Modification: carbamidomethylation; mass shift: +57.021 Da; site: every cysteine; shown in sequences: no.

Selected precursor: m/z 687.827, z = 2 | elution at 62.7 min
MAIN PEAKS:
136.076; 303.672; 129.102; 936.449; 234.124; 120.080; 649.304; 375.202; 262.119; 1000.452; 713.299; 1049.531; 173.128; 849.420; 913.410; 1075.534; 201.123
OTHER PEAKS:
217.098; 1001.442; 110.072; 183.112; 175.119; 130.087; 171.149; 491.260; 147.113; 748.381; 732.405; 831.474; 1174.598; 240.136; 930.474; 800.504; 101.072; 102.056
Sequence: NFLSTVGNYM(+15.99)GR
Reliability: 0.90
Modifications: oxidation on M10; Theoretical neutral mass: 1373.6398 Da; Neutral mass: 1373.639 Da; Residues whose order the peaks leave open: N1-F2, T5-V6, G7-G11
Ion assignments: 175.119 (y1 +R); 713.299 (y6); 913.410 (y8 +TV); 1000.452 (y9 +S); 262.119 (b2 +NF); 375.202 (b3 +L); 649.304 (y6-CH4SO); 849.420 (y8-CH4SO); 936.449 (y9-CH4SO); 1049.531 (y10-CH4SO); 234.124 (a2); 173.128 (int. LS-CO); 183.112 (int. LS-H2O); 201.123 (int. LS); 120.080 (imm. F); 136.076 (imm. Y)

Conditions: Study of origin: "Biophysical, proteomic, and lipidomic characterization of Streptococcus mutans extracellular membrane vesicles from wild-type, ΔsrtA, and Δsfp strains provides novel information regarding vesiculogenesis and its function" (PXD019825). The sample is from Streptococcus mutans serotype C. Recorded for this sample: material: cytoplasmic membrane; medium: Terleckyj defined medium; genotype: wild type. The digestion used trypsin. Acquisition instrument: Q Exactive HF.